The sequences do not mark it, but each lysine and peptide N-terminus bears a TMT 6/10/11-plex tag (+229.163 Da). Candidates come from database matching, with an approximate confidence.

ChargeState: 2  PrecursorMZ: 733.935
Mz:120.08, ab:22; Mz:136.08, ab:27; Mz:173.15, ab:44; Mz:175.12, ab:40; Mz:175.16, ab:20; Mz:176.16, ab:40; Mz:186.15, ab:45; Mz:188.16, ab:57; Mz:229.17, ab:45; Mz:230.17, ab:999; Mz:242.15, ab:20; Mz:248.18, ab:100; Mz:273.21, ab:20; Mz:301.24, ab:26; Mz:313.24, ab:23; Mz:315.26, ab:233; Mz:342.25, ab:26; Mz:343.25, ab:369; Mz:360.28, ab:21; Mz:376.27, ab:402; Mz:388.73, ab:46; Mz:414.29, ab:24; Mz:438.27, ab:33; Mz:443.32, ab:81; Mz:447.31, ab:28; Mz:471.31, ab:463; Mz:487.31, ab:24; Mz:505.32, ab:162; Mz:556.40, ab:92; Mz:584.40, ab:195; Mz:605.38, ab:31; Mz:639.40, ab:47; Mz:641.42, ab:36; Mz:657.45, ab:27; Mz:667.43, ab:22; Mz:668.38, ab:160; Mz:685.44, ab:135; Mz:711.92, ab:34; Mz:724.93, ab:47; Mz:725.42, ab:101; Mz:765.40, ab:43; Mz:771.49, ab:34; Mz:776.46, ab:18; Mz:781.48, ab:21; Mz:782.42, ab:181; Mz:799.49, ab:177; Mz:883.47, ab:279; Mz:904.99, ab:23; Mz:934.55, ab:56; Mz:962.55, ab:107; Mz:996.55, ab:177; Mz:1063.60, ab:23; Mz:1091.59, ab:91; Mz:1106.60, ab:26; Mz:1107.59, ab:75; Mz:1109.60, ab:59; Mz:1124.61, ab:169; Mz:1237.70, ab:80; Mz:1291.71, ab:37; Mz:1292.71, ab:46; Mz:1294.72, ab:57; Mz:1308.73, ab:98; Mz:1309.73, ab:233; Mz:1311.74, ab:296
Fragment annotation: 376.27 [y(1)+], 505.32 [y(2)+], 668.38 [y(3)+], 782.42 [y(4)+], 883.47 [y(5)+], 996.55 [y(6)+], 1124.61 [y(7)+], 343.25 [b(1)+], 471.31 [b(2)+], 584.40 [b(3)+], 685.44 [b(4)+], 799.49 [b(5)+], 962.55 [b(6)+], 1091.59 [b(7)+], 487.31 [y(2)-H2O+], 765.40 [y(4)-NH3+], 1106.60 [y(7)-H2O+], 1107.59 [y(7)-NH3+], 667.43 [b(4)-H2O+], 781.48 [b(5)-H2O+], 315.26 [a(1)+], 443.32 [a(2)+], 556.40 [a(3)+], 657.45 [a(4)+], 771.49 [a(5)+], 934.55 [a(6)+], 1063.60 [a(7)+], 724.93 [parent-H2O++], 725.42 [parent-NH3++], 242.15 [internal QL], 136.08 [immonium Y], 230.17 [whole tag]
Proposed peptides:
- LQLTNYEK (prob. 99%)
Chemical formula: C61[13C]8H113N13[15N]2O19
Intensity explained: 74%
Bonds covered: 7 of 7
Source protein: RE54230p (Dmel\CG30339, Q8SXR4)
Residues: 116-123
Organism: Drosophila melanogaster

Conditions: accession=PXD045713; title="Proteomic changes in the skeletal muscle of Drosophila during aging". Taxonomy: Drosophila melanogaster. Sample details: run type: fraction series; strain: w1118; material: thorax (skeletal muscle), male; mixed conditions: age 1 week and 8 weeks; fraction: 2. Peptides were produced with trypsin as the protease. Tandem mass spectra were obtained on Orbitrap Fusion by means of HCD fragmentation.